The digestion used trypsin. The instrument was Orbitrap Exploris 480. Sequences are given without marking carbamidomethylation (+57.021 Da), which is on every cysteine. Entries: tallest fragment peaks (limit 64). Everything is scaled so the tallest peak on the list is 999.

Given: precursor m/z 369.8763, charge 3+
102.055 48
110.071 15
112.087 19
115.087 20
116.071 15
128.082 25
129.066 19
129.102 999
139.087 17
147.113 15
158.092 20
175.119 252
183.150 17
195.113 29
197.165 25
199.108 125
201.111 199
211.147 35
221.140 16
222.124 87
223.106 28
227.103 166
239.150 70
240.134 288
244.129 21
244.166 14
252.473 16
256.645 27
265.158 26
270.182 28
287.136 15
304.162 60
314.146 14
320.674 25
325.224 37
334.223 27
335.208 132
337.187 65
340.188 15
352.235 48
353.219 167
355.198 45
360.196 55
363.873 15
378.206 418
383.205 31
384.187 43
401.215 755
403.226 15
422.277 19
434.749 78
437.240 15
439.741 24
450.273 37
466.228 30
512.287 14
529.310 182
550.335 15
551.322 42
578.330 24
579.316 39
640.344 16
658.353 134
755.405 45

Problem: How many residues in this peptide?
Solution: A total of 9 residues.

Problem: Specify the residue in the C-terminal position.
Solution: Arginine, R.

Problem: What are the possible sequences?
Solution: [-17.0265]-QKLPEKPER, 99%

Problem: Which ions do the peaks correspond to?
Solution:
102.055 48 immonium E
110.071 15 unassigned
112.087 19 immonium R-NH3
115.087 20 unassigned
116.071 15 unassigned
128.082 25 unassigned
129.066 19 unassigned
129.102 999 unassigned
139.087 17 unassigned
147.113 15 unassigned
158.092 20 y1-NH3+
175.119 252 y1+
183.150 17 unassigned
195.113 29 unassigned
197.165 25 unassigned
199.108 125 internal PE-CO
201.111 199 y3++
211.147 35 unassigned
221.140 16 unassigned
222.124 87 b2-H2O+
223.106 28 b2-NH3+
227.103 166 internal PE
239.150 70 unassigned
240.134 288 b2+
244.129 21 unassigned
244.166 14 unassigned
252.473 16 y6+++
256.645 27 y4-NH3++
265.158 26 y4++
270.182 28 unassigned
287.136 15 y2-NH3+
304.162 60 y2+
314.146 14 unassigned
320.674 25 y5-H2O++
325.224 37 a3+
334.223 27 unassigned
335.208 132 b3-H2O+
337.187 65 internal PEK-H2O
340.188 15 internal LPE
352.235 48 unassigned
353.219 167 b3+
355.198 45 internal PEK
360.196 55 unassigned
363.873 15 parent-H2O+++
378.206 418 y6++
383.205 31 y3-H2O+
384.187 43 y3-NH3+
401.215 755 y3+
403.226 15 unassigned
422.277 19 a4+
434.749 78 y7++
437.240 15 unassigned
439.741 24 unassigned
450.273 37 b4+
466.228 30 unassigned
512.287 14 y4-NH3+
529.310 182 y4+
550.335 15 unassigned
551.322 42 a5+
578.330 24 unassigned
579.316 39 b5+
640.344 16 y5-H2O+
658.353 134 y5+
755.405 45 y6+